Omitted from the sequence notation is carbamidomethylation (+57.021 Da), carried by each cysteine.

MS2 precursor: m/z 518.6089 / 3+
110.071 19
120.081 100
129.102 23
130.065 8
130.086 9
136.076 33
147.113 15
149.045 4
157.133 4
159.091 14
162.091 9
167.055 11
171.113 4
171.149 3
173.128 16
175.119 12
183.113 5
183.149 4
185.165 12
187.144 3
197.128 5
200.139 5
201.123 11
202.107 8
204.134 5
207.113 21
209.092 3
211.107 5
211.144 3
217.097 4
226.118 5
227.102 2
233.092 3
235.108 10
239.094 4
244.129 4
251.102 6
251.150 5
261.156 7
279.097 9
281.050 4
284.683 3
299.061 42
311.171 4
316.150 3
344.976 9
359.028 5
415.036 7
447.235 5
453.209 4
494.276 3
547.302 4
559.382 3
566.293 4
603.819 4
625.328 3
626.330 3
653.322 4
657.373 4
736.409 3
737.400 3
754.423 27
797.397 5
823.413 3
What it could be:
1) FSLSDLHPPLWNK - high
Formula: C74H108N18O19 | Theoretical neutral mass: 1552.8038 Da | Matched intensity: 54% | Observed mass: 1552.805 Da
Fragment matches:
imm(H): 110.071
imm(F): 120.081
y1-H2O: 129.102
y1-NH3: 130.086
y1: 147.113
imm(W): 159.091
int(SL-CO): 173.128
int(SL-H2O): 183.113
int(PL-CO): 183.149
int(SL): 201.123
a2: 207.113
int(PL): 211.144
b2-H2O: 217.097
b2: 235.108
y2-NH3: 244.129
int(LH): 251.150
y2: 261.156
int(LSD): 316.150
y3: 447.235
int(SDLH): 453.209
y8-NH3²⁺: 494.276
y10²⁺: 603.819
y5: 657.373
y6-NH3: 737.400
y6: 754.423

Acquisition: Proteolytic enzyme: trypsin. Fragment spectra were generated by HCD and measured on Q Exactive.